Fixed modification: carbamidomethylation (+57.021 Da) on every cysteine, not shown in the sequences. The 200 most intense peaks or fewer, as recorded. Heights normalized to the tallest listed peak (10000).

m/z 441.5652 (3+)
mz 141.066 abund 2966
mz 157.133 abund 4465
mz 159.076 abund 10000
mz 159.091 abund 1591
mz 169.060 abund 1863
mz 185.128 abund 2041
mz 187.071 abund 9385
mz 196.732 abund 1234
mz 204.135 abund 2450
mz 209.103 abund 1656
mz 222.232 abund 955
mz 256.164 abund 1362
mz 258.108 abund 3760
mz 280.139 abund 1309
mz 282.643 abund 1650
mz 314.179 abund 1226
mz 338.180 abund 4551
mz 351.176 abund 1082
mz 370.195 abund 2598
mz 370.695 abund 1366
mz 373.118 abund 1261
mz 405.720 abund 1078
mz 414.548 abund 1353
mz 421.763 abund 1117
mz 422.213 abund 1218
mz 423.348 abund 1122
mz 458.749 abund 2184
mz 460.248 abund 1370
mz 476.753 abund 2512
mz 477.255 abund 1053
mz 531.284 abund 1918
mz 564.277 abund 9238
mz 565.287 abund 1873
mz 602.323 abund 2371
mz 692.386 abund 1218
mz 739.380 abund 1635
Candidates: none found

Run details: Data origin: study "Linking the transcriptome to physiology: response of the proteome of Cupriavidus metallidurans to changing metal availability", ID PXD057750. The sample comes from Cupriavidus metallidurans CH34. Sample conditions: medium: Tris-buffered mineral salt medium with sodium gluconate. The peptides come from proteins digested with trypsin. Instrument: Orbitrap Exploris 480 (fragmentation by HCD).